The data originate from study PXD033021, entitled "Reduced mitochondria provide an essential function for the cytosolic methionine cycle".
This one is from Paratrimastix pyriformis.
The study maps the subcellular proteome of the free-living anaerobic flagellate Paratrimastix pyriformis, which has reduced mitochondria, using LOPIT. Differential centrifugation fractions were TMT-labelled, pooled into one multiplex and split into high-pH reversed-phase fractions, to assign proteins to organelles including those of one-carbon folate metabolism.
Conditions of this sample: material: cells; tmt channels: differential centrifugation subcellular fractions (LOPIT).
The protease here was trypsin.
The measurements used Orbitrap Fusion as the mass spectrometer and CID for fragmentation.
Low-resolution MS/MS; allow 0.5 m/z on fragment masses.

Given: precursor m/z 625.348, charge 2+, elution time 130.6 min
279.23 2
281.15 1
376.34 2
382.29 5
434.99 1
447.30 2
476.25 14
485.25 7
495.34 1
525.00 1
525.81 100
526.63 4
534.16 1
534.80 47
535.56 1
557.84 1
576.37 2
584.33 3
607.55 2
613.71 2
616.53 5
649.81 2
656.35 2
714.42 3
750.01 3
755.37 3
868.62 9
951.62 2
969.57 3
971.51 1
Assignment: (tmt)-DDPVVITVY
ID confidence: 0.90
Other candidates: nothing close
Mods: a TMT 6/10/11-plex tag on the N-terminus | Formula: C55[13C]4H93N10[15N]O18 | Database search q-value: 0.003 | Protein: O-acetyl-ADP-ribose deacetylase 1 (PAPYR_3896, A0ABQ8UKV7) | Location: 133-141 | Observed mass: 1248.681 Da | Termini: one end was not made by the enzyme
What each peak is: {"b6": 868.62, "precursor-H2O^2+": 616.53, "y3": 382.29, "b5": 755.37, "b7": 969.57, "b4": 656.35, "y2": 281.15}